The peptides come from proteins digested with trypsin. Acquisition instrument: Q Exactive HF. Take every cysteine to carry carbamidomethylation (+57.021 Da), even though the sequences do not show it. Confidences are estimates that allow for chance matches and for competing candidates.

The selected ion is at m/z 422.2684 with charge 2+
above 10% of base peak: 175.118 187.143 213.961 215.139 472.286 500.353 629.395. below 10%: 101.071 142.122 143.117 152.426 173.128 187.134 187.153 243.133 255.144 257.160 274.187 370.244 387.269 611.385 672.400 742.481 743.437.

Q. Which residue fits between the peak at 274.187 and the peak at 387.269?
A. Gap: 113.082 | Match: leucine or isoleucine (L/I) | Residue mass: 113.084

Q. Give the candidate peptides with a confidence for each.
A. TLEILVR
Chance of being right: 95%
Runners-up: none in contention

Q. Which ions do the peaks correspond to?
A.
187.143  a2
629.395  y5
500.353  y4
175.118  y1
215.139  b2
611.385  y5-H2O
387.269  y3
257.160  y2-NH3
243.133  int LE
742.481  y6
274.187  y2
370.244  y3-NH3

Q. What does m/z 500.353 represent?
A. m/z 500.353: y4, the last 4 residues (ILVR), charge 1+.

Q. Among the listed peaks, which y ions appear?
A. y1, y2, y3, y4, y5 and y6.